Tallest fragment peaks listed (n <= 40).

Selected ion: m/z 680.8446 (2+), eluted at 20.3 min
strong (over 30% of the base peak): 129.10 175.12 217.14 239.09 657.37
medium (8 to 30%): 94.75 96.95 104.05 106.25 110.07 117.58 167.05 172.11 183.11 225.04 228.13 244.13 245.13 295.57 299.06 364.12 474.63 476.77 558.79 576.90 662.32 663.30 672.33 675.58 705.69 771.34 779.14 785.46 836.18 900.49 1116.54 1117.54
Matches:
- MLSEDKPTGQVR | 90%
Theoretical neutral mass: 1359.6816 Da | Bonds covered: 5 of 11 | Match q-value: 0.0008 | Protein's organism: Nitrospira moscoviensis | Measured neutral mass: 1359.675 Da | Order taken from the database: M1-L2, S3-E4, P7-V11
Annotation: 104.05 is immonium M; 175.12 is y1; 217.14 is a2; 228.13 is int. QV; 244.13 is int. DK; 245.13 is b2; 558.79 is y10++; 657.37 is y6; 672.33 is precursor-NH3++; 785.46 is y7; 900.49 is y8; 1116.54 is y10

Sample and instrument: The sample is from Nitrospira moscoviensis. Sample details: run type: fraction series; strain: M-1; genome: NZ_CP011801.1; material: cells; medium: NOB mineral salts medium with nitrite; setting: membrane bioreactor, steady state; extract: soluble protein fraction, high pH reversed-phase fractionated; fraction: high pH fraction 2. Proteins were subjected to digestion with trypsin. Tandem mass spectra were obtained on Q Exactive.